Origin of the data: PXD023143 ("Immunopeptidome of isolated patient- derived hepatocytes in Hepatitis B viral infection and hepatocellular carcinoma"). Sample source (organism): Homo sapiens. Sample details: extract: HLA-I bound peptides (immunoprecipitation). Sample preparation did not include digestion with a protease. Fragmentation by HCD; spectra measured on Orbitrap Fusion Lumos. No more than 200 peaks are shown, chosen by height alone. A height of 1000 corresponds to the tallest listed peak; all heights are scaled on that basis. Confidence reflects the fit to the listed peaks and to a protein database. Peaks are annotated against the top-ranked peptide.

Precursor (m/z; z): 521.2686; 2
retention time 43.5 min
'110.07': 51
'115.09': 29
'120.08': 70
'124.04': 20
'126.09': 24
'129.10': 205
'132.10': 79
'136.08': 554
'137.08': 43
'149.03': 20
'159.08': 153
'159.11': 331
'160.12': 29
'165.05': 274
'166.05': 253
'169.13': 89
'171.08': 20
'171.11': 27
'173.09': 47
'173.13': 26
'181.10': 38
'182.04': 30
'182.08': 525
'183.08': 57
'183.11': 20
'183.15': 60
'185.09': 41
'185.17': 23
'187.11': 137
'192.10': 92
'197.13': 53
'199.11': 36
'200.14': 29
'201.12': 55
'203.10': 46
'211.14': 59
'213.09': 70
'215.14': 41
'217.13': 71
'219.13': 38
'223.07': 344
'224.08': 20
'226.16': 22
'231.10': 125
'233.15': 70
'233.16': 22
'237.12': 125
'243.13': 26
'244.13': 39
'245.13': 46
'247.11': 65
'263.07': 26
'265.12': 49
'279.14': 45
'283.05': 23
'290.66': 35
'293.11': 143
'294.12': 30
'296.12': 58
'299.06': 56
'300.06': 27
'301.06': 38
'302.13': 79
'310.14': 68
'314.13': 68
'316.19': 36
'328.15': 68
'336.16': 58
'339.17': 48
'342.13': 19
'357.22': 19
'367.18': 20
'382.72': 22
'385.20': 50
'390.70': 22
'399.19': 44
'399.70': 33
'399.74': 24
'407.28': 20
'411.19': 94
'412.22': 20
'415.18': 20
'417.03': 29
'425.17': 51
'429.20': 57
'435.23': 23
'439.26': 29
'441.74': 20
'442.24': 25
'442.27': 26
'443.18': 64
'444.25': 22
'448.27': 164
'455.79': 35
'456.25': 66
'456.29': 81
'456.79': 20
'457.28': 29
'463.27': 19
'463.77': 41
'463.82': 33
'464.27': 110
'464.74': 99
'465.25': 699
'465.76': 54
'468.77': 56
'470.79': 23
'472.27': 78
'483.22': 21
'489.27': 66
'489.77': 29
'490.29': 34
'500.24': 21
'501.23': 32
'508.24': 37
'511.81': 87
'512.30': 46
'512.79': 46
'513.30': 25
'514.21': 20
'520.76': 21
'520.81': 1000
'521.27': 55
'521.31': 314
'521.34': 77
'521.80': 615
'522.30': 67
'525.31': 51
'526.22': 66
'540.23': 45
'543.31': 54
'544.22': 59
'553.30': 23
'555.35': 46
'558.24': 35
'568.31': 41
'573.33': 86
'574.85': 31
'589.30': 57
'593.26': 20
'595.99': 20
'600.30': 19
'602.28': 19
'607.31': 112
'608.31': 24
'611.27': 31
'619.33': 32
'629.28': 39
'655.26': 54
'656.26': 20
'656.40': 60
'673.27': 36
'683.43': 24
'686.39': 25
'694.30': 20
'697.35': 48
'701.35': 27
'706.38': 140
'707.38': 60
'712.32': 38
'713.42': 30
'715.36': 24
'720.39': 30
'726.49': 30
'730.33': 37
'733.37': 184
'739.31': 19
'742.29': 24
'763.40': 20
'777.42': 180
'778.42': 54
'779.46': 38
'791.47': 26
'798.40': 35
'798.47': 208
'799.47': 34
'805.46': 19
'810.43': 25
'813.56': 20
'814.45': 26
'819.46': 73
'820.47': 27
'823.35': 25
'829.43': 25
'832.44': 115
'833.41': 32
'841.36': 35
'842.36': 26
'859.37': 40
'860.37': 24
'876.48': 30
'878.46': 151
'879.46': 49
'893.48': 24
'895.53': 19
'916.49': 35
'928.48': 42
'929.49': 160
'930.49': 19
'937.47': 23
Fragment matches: 166.05 y1 +M(ox), 223.07 y2 +G, 336.16 y3 +I, 435.23 y4 +V, 777.42 y7 +DKV, 878.46 y8 +T, 265.12 b2 +YT, 508.24 b4 +DK, 607.31 b5 +V, 706.38 b6 +V, 819.46 b7 +I, 876.48 b8 +G, 159.08 y2-CH4SO, 713.42 y7-CH4SO, 247.11 b2-H2O, 589.30 b5-H2O, 237.12 a2, 791.47 a7, 489.27 prec-CH4SO++, 521.27 prec++, 442.27 internal-DKVV, 444.25 internal-TDKV, 136.08 Y immonium, 137.08 Y immonium isotope, 224.08 y2 isotope, 489.77 prec-CH4SO++ isotope, 608.31 b5 isotope, 707.38 b6 isotope, 778.42 y7 isotope, 820.47 b7 isotope, 879.46 y8 isotope
Sequence: YTDKVVIGM(ox) (99%)
Molecular formula: C46H76N10O15S
Monoisotopic mass: 1040.5212 Da
Precursor mass error: +1.4 ppm
Backbone bonds with an ion: 7 of 8
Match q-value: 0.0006
Likely also present: IPVNEKETL, charge 2, m/z 521.79; its peaks: 132.10 y1, 211.14 b2, 233.15 y2, 490.29 y4, 553.30 b5, 619.33 y5, 733.37 y6, 810.43 b7, 832.44 y7, 929.49 y8